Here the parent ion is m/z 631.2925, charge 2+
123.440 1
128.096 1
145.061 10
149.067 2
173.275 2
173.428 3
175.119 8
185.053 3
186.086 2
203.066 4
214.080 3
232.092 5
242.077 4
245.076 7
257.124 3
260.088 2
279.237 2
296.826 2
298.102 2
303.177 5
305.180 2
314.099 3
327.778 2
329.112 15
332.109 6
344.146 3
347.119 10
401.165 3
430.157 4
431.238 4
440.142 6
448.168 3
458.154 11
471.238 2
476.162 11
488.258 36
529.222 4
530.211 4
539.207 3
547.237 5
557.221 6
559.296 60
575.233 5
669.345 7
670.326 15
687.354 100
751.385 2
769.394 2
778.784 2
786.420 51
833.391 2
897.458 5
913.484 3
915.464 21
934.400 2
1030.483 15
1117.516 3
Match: MC[Carbamidomethyl]DPAKGAAGQR [0.90]
PTMs: carbamidomethylation on C2; Monoisotopic mass: 1260.5703 Da; Matched intensity: 15%; Cleavages seen: 4 of 11; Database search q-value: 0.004; Measured neutral mass: 1260.570 Da; Order taken from the database: M1-K6, G7-A8, A9-G10
Fragment matches:
175.119  y1
303.177  y2
431.238  y4
559.296  y6

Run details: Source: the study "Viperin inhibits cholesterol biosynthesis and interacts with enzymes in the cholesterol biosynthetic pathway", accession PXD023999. Organism: Homo sapiens. Conditions of this sample: strain: HEK293T; material: cells; genotype: 3x-FLAG empty vector; treatment: anti-FLAG pull-down; extract: anti-FLAG immunoprecipitation. The sample was digested using trypsin. The instrument in this experiment was Orbitrap Fusion; ions were fragmented by HCD.